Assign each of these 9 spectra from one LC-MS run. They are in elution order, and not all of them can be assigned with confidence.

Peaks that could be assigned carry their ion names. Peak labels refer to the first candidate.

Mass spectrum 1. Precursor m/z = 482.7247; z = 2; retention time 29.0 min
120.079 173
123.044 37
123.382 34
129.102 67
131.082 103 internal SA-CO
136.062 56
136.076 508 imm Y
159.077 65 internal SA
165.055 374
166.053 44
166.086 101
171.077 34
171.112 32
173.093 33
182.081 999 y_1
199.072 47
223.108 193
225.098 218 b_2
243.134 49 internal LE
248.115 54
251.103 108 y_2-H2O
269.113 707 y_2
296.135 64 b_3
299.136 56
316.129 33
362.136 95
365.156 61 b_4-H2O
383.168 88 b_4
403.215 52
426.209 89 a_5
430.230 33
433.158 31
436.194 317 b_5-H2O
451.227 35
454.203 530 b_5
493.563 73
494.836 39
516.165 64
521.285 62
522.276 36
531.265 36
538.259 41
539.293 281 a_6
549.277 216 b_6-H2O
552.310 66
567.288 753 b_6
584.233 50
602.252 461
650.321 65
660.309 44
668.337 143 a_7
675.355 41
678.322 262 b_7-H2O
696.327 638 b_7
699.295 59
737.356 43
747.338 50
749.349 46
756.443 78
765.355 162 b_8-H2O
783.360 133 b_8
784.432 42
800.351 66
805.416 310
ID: HSASALESY (confidence 98%)
Mods: none; Chemical formula: C41H61N11O16; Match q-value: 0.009; Source protein: Proline and serine-rich protein 1 (PROSER1, Q86XN7)

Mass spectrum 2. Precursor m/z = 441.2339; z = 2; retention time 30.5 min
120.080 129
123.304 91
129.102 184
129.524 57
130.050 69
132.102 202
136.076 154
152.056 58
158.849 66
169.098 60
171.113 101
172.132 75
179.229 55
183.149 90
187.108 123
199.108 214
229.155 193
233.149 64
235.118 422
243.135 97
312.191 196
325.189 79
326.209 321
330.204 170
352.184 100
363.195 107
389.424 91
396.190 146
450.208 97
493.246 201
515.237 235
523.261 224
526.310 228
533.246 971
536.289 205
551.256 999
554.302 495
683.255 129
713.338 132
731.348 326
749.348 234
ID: none found

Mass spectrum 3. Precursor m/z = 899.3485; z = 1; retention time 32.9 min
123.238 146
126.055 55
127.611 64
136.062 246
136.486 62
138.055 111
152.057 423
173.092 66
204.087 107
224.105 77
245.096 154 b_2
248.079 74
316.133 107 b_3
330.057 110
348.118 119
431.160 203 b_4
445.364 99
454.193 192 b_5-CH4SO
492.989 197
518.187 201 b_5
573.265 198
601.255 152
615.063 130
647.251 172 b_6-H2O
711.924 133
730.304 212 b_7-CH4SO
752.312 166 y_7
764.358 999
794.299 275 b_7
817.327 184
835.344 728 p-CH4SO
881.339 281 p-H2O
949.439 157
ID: M(+15.99)PADSFES (confidence 98%)
Mods: oxidation on M1; Chemical formula: C37H54N8O16S; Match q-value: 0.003

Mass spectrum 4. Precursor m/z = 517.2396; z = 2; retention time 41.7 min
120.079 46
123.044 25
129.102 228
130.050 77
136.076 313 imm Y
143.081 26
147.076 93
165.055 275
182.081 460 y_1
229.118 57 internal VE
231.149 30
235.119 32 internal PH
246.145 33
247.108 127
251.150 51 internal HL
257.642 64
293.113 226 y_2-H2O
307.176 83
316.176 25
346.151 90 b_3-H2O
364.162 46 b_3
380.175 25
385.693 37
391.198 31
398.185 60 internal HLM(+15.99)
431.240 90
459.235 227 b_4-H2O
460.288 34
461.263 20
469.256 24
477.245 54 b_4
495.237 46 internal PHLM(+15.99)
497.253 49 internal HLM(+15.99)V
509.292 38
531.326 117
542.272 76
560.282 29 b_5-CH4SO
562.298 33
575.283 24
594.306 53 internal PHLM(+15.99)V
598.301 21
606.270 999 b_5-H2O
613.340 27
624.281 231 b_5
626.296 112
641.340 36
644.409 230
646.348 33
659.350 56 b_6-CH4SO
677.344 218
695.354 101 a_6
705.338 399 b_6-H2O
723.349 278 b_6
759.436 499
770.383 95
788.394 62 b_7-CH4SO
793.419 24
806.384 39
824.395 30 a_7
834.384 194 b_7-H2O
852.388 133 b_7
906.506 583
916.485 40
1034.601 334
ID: EPHLM(+15.99)VEY (confidence 95%)
Mods: oxidation on M5; Chemical formula: C46H68N10O15S; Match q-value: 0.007; Source protein: Proteasome maturation protein (POMP, Q9Y244)
Probable co-eluting peptide: KFDLAARTL (2+, m/z 517.80): b_3 391.20, y_4 460.29, y_5 531.33, y_6 644.41, y_7 759.44, y_8 906.51

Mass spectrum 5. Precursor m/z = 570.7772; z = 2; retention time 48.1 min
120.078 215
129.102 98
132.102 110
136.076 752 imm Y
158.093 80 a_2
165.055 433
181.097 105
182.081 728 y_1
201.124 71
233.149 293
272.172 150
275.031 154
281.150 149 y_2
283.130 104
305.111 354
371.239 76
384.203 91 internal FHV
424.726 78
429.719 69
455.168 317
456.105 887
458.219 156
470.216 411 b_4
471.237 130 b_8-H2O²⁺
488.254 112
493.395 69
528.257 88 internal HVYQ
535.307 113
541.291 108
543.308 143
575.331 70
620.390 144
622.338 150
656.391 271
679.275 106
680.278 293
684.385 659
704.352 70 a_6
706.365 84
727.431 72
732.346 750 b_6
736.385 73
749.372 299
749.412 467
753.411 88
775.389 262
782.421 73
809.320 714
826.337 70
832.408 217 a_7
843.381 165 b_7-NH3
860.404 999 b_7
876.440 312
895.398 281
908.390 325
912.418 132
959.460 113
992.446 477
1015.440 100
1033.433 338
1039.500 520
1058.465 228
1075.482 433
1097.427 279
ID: NAFHVYQVY (confidence 90%)
Mods: none; Chemical formula: C55H73N13O14; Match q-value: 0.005; Source protein: Sorting nexin-29 (SNX29, Q8TEQ0)

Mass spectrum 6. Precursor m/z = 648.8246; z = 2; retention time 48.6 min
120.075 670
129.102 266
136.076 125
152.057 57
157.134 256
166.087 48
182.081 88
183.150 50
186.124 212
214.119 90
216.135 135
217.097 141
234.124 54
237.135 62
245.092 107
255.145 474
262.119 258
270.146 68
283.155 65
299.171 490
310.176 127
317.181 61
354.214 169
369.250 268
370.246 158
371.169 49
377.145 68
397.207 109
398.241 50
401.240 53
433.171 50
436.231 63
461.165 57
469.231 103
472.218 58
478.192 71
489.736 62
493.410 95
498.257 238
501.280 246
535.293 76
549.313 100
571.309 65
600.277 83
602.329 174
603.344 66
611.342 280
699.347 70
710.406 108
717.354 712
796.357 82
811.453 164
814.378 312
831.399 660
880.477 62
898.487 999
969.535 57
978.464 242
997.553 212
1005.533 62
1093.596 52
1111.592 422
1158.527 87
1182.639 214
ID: unassigned
Seems to contain ions of: LANVSTVLTSKY (2+, m/z 648.37): y_1 182.08, b_3 299.17, y_2 310.18, y_3 397.21, b_4 398.24, y_4 498.26, y_5 611.34, y_6 710.41, y_7 811.45, y_8 898.49, y_9 997.55, y_10 1111.59, y_11 1182.64

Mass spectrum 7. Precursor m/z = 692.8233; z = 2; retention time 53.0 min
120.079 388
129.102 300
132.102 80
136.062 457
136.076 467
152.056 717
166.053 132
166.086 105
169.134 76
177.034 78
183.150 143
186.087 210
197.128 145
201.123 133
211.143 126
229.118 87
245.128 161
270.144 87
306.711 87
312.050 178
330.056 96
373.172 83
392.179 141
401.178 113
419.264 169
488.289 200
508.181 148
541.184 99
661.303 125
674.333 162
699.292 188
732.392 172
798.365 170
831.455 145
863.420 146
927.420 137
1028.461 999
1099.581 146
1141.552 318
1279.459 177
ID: no reliable match

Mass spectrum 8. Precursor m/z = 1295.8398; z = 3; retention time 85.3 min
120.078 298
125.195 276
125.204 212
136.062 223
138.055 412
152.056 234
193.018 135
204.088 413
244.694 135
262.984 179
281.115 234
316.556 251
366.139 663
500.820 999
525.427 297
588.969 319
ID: not identified

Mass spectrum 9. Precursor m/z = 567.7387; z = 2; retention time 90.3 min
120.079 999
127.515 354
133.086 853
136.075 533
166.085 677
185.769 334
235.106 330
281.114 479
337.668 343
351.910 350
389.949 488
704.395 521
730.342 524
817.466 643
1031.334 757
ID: no peptide assigned

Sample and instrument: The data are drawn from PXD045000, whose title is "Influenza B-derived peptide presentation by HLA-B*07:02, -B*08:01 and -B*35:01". Taxon: Homo sapiens. Keep in mind that nobody digested this sample with a protease before measuring it. Acquisition was done on Q Exactive.